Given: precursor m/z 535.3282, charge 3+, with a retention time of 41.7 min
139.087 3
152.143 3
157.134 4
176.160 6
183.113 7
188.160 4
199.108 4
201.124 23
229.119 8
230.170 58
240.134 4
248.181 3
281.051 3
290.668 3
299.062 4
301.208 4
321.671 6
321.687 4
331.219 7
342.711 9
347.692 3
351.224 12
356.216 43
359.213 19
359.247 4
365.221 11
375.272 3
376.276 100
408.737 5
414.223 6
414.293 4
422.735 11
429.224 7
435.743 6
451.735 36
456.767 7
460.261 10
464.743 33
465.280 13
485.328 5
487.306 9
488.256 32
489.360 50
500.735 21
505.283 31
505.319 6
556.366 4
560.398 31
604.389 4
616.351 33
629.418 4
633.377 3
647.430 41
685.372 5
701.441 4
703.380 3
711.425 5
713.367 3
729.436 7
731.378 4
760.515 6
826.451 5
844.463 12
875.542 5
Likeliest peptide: EEK[+229.1629]IDLSAIK[+229.1629]
How sure: 99%
Mods: a TMT 6/10/11-plex tag on K3 and a TMT 6/10/11-plex tag on K10 | Monoisotopic mass: 1602.9598 Da | Error: +1.8 ppm | Share of listed intensity explained: 58% | Species: Mus musculus | Precursor neutral mass: 1602.963 Da
Identified fragments: 183.113 (internal LS-H2O), 201.124 (internal LS), 229.119 (internal ID), 230.170 (intact tag), 356.216 (b4-H2O(2+)), 359.247 (y1-NH3), 365.221 (b4(2+)), 376.276 (y1), 414.223 (b5-NH3(2+)), 422.735 (b5(2+)), 487.306 (internal EK[+229.1629]), 489.360 (y2), 560.398 (y3), 616.351 (b3), 629.418 (y4-H2O), 647.430 (y4), 701.441 (a4), 711.425 (b4-H2O), 729.436 (b4), 760.515 (y5), 826.451 (b5-H2O), 844.463 (b5), 875.542 (y6)

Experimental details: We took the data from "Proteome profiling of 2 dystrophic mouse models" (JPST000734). Taxonomy: Mus musculus. Experimental condition: strain: C57BL/6 background; material: tibialis anterior muscle; health: mixed: healthy and Duchenne muscular dystrophy models; time: 16 weeks of age; multiplexed genotypes: wild type, mdx, mdx52 (3 mice each); fraction: IEF fraction 49. Digested with trypsin. The measurements used Q Exactive as the mass spectrometer and HCD for fragmentation.